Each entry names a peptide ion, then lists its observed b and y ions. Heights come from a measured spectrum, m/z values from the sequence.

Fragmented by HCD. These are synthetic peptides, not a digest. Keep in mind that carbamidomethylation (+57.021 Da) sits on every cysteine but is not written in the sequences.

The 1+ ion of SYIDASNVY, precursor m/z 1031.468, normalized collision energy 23
(251.103, 2) (b2+)
(364.187, 2) (b3+)
(395.193, 1) (y3+)
(479.214, 4) (b4+)
(482.225, 3) (y4+)
(550.251, 13) (b5+)
(553.262, 2) (y5+)
(637.283, 9) (b6+)
(668.289, 4) (y6+)
(751.326, 15) (b7+)
(781.373, 4) (y7+)
(850.394, 100) (b8+)

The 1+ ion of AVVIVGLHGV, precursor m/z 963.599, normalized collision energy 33
(171.113, 14) (b2+)
(270.181, 64) (b3+)
(312.167, 100) (y3+)
(383.265, 29) (b4+)
(425.251, 13) (y4+)
(482.272, 34) (y5+)
(482.334, 9) (b5+)
(539.355, 41) (b6+)
(581.341, 28) (y6+)
(652.439, 10) (b7+)
(694.425, 12) (y7+)
(789.498, 19) (b8+)
(793.493, 4) (y8+)
(846.520, 7) (b9+)

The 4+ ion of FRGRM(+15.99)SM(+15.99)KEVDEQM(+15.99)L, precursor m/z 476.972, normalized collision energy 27
(132.102, 30) (y1+)
(279.137, 8) (y2+)
(332.671, 8) (b5++)
(385.851, 8) (b9+++)
(418.874, 14) (b10+++)
(457.217, 57) (b11+++)
(500.231, 51) (b12+++)
(513.752, 8) (b8++)
(517.299, 35) (b4+)
(542.917, 100) (b13+++)
(578.273, 8) (b9++)
(591.929, 24) (b14+++)
(627.808, 8) (b10++)
(664.335, 16) (b5+)
(685.321, 14) (b11++)
(749.842, 14) (b12++)
(750.334, 5) (y6+)
(813.872, 11) (b13++)

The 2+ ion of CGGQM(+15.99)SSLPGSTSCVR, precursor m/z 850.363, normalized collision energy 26
(175.119, 3) (y1+)
(274.187, 1) (y2+)
(403.139, 5) (b4+)
(521.250, 4) (y4+)
(550.175, 4) (b5+)
(622.298, 4) (y5+)
(709.330, 1) (y6+)
(724.239, 3) (b7+)
(766.351, 5) (y7+)
(837.323, 17) (b8+)
(863.404, 100) (y8+)
(976.488, 12) (y9+)
(1063.520, 6) (y10+)
(1150.552, 8) (y11+)
(1297.588, 4) (y12+)

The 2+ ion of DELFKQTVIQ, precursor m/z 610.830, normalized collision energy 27
(147.076, 100) (y1+)
(245.077, 23) (b2+)
(260.160, 51) (y2+)
(358.161, 9) (b3+)
(359.229, 2) (y3+)
(431.719, 4) (b7++)
(481.253, 7) (b8++)
(488.795, 3) (y8++)
(505.229, 5) (b4+)
(537.795, 4) (b9++)
(588.335, 4) (y5+)
(633.324, 2) (b5+)
(716.430, 8) (y6+)
(761.383, 5) (b6+)
(862.430, 11) (b7+)
(863.499, 11) (y7+)
(961.499, 37) (b8+)
(976.583, 6) (y8+)
(1074.583, 29) (b9+)